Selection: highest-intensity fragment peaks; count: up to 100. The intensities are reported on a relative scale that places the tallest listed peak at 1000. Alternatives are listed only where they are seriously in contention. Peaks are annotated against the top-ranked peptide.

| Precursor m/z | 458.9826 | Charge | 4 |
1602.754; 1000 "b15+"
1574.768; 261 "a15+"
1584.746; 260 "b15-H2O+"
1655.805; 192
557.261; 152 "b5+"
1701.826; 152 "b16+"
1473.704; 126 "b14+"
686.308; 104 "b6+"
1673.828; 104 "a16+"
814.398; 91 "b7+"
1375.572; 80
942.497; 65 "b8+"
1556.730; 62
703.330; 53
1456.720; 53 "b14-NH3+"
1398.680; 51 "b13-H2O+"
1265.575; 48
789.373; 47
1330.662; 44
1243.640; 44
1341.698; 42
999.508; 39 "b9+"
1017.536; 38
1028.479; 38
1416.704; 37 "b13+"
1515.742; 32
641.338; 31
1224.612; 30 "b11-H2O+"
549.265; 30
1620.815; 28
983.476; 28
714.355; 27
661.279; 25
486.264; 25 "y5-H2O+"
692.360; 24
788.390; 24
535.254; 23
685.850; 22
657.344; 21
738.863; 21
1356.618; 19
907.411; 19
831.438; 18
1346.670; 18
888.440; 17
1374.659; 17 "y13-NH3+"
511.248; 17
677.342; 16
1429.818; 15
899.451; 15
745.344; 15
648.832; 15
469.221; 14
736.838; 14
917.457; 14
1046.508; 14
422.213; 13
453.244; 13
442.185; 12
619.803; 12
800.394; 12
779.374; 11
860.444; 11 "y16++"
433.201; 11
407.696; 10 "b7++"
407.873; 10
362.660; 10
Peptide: IDRGDEKKGKDSSGEVL
Assignment confidence: 0.99
Formula: C75H129N23O30
Calculated monoisotopic mass: 1831.9276 Da
Explained intensity: 65%
Order not shown by the fragments: D2-D5, K10-S13

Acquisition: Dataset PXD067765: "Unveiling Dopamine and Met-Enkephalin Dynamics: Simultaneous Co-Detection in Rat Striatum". Sample species: Rattus norvegicus. Sample details: material: striatal slice releasate; extract: C18 microbead capture. No protease digestion was performed before the peptides were measured. What were the spectra measured on? timsTOF Pro 2.